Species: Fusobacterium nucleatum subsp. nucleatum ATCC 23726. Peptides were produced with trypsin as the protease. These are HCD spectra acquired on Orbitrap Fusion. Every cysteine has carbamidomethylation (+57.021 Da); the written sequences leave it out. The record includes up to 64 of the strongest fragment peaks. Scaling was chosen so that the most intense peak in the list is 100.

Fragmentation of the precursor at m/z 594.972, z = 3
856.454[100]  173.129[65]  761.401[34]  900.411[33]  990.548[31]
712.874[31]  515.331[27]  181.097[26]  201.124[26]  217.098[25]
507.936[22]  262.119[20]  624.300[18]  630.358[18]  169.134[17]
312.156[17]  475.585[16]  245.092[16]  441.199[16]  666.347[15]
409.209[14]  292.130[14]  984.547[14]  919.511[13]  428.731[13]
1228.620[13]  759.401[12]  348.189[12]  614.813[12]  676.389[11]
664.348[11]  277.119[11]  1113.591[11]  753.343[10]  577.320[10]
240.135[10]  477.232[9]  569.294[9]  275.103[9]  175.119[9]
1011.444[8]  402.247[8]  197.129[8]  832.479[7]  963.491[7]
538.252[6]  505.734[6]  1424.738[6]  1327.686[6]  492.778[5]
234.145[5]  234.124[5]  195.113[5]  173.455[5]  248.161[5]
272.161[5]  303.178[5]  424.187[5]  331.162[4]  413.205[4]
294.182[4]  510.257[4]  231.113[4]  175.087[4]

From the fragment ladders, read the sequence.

A neutral mass of 1781.894 Da follows from the precursor at m/z 594.972 with charge 3+.

y series (read from the C-terminus; start 19.018, water plus a proton):
y1 175.119: +156.101 = R
y2 303.178: +128.059 = Q
y3 402.247: +99.069 = V
y4 515.331: +113.084 = L/I
y5 630.358: +115.027 = D
y6 759.401: +129.043 = E
y7 856.454: +97.053 = P
y8 984.547: +128.093 = K
y9 1113.591: +129.044 = E
y10 1228.620: +115.029 = D
y11 1327.686: +99.066 = V
y12 1424.738: +97.052 = P
End of the y ladder to MH+: 358.16 = a stretch of undetermined residues

Result: [358.16 Da]PVDEKPEDLVQR, incomplete where a mass is shown. L is written for L/I.

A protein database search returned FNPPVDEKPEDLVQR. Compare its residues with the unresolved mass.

358.16 Da is FNP, whose residues add up to 358.164.
The whole peptide comes to 1781.895 Da, against 1781.894 measured.

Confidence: near certain, 99%
Annotation:
175.119  y1
303.178  y2
402.247  y3
515.331  y4
630.358  y5
759.401  y6
856.454  y7
428.731  y7^2
984.547  y8
492.778  y8^2
1113.591  y9
1228.620  y10
614.813  y10^2
1327.686  y11
664.348  y11^2
1424.738  y12
712.874  y12^2
475.585  y12^3
761.401  y13^2
507.936  y13^3
262.119  b2
245.092  b2-17
234.124  a2
169.134  int(PV-28)
195.113  int(PP)
197.129  int(PV)
294.182  int(PPV)
312.156  int(PVD)
409.209  int(PPVD)
441.199  int(PVDE)
538.252  int(PPVDE)
569.294  int(PVDEK)
666.347  int(PPVDEK)
Probably co-isolated: TVASGVVSEITK, charge 2, m/z 595.84; its peaks: b2 201.124, y2 248.161, b3 272.161, y5 577.320, y6 676.389, y8 832.479, y9 919.511, y10 990.548